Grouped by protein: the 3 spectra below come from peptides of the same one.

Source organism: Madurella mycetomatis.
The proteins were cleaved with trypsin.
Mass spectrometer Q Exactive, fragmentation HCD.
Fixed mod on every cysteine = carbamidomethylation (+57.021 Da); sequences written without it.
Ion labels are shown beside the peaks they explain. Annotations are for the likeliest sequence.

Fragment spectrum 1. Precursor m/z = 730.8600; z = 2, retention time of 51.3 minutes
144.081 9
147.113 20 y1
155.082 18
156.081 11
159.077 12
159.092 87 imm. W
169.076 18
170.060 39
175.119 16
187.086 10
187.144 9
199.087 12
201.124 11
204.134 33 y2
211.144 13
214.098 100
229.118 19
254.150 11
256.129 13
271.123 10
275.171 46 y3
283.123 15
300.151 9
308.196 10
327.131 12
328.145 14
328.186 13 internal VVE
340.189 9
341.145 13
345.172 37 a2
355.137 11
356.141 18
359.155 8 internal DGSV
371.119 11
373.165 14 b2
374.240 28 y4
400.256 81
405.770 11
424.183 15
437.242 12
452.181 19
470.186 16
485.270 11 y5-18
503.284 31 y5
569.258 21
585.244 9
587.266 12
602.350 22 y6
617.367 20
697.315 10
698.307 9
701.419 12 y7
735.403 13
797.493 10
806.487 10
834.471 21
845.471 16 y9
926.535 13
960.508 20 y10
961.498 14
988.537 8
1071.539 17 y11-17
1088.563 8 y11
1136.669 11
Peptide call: WWQDGSVVEVAGK [99%]

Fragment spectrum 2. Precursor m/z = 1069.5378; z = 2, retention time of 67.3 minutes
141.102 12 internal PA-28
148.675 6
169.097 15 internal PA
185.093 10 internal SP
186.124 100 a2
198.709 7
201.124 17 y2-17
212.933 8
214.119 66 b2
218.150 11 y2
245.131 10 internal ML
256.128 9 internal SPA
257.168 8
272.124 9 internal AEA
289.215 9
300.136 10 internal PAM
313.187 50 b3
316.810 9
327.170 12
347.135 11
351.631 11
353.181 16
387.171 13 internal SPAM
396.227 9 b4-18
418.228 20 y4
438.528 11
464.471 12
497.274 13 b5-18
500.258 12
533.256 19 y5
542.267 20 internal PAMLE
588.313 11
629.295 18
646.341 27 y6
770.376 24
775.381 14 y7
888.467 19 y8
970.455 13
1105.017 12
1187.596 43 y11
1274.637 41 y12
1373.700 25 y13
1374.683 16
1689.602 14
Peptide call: NVVTTSYVSPAMLELDAEAK [99%]

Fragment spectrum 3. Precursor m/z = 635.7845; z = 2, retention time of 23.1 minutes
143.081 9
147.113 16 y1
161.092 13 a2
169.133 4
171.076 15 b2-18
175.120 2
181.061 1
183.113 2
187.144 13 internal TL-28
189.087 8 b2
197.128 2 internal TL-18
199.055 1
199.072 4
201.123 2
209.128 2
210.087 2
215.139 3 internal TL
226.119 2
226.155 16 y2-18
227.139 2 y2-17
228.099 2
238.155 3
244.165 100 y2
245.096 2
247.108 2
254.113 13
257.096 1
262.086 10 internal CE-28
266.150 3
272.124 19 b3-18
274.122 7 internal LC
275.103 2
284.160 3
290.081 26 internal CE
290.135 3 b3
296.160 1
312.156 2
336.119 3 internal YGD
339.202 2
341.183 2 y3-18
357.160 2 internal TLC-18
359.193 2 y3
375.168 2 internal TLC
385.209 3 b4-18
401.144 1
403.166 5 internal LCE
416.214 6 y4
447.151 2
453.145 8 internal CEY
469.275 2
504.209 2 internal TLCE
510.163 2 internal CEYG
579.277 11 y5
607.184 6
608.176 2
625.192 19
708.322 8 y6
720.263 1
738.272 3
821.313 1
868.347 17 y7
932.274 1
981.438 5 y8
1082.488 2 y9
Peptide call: TSTLCEYGDPK [99%]

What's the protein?
Saccharopine dehydrogenase [NADP(+), L-glutamate-forming] (MMYC01_204197, A0A175W342).

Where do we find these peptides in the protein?
NVVTTSYVSPAMLELDAEAK (95-114), WWQDGSVVEVAGK (190-202), TSTLCEYGDPK (377-387).

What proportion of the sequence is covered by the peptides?
The coverage comes to 44 of 461 residues, or 10%.